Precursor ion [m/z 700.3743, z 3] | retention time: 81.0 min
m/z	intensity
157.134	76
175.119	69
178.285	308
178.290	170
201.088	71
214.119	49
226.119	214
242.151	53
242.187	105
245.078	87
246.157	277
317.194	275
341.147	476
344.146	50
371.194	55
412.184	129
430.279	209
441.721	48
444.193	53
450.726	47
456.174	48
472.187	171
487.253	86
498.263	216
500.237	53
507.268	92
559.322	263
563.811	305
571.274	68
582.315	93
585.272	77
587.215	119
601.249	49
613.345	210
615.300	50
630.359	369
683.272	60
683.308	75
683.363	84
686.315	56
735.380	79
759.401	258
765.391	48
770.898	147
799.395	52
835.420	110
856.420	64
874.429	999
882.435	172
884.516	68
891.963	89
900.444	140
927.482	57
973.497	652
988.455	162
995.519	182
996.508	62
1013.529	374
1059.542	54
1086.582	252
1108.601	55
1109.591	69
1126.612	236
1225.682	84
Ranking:
  VNGQTGELTLLVDEAELAAR: confident
PTMs: none
Calculated mass: 2098.0906 Da
Mass error: +5.0 ppm
Intensity explained: 56%
Cleavages seen: 14 of 19
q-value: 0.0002
Measured neutral mass: 2098.101 Da
Order not fixed by the main ion series: V1-N2, G3-E7
Peaks accounted for: 874.429 [y8], 973.497 [y9], 1013.529 [b10], 630.359 [y6], 246.157 [y2], 317.194 [y3], 559.322 [y5], 759.401 [y7], 1086.582 [y10], 1126.612 [b11], 430.279 [y4], 995.519 [b10-H2O], 882.435 [b9-H2O], 900.444 [b9], 245.078 [internal DE], 487.253 [y9 2+], 1225.682 [b12], 201.088 [internal EA], 175.119 [y1], 1109.591 [b11-NH3], 856.420 [y8-H2O], 996.508 [b10-NH3], 686.315 [b7], 1108.601 [b11-H2O], 799.395 [b8], 344.146 [internal VDE], 214.119 [b2]

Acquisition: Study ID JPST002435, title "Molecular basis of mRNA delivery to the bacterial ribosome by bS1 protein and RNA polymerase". The analysed material came from Escherichia coli. Enzyme: trypsin. Run on Orbitrap Fusion Lumos, fragmented with HCD.